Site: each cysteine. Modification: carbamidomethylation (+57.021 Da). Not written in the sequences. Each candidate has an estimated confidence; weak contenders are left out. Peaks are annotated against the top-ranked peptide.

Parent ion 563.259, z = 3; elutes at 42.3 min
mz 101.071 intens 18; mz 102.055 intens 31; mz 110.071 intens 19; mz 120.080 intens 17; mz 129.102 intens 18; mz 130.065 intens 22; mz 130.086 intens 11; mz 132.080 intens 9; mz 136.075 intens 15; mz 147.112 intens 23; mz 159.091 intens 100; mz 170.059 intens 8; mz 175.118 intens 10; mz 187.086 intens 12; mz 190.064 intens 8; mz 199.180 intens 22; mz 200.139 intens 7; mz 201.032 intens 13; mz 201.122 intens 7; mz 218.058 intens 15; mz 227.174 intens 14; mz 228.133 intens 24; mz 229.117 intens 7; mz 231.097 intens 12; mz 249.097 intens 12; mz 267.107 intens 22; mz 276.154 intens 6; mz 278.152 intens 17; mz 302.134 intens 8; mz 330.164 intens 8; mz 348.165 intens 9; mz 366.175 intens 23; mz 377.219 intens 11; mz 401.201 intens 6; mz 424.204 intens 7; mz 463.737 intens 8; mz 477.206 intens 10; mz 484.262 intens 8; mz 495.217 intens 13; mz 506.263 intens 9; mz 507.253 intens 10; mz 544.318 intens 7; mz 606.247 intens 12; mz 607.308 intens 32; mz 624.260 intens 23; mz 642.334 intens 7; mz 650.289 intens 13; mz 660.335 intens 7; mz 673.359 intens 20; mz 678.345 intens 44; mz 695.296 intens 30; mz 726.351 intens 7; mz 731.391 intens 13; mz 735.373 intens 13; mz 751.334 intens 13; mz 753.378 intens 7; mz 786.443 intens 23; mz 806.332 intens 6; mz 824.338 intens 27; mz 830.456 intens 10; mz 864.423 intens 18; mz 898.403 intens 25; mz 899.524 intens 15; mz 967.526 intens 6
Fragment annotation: 147.112 [y1]; 278.152 [y2]; 377.219 [y3]; 506.263 [y4]; 607.308 [y5]; 678.345 [y6]; 864.423 [y7]; 267.107 [b2]; 366.175 [b3]; 495.217 [b4]; 624.260 [b5]; 695.296 [b6]; 824.338 [b7]; 129.102 [y1-H2O]; 130.086 [y1-NH3]; 660.335 [y6-H2O]; 424.204 [y7-NH3++]; 249.097 [b2-H2O]; 348.165 [b3-H2O]; 477.206 [b4-H2O]; 606.247 [b5-H2O]; 806.332 [b7-H2O]; 102.055 [a1]; 201.122 [internal VE-CO]; 229.117 [internal VE]; 231.097 [internal TE]; 302.134 [internal ATE]; 330.164 [internal TEV]; 401.201 [internal ATEV]; 110.071 [imm(H)]; 159.091 [imm(W)]
Putative peptide: EHVEEAEWATEVMK (very strong)
Monoisotopic mass: 1686.7559 Da
Intensity explained: 58%
From protein: Betaine--homocysteine S-methyltransferase 1-like isoform X1 (LOC116297504, A0A6P8I1E8)
Residues: 155-168
Neutral mass: 1686.755 Da
Termini: one end was not made by the enzyme
Order not fixed by the main ion series: E1-H2

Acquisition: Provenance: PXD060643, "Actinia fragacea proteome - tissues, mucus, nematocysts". Taxon: Actinia fragacea. Digestion of the proteins employed trypsin. The instrument in this experiment was Q Exactive HF; ions were fragmented by HCD.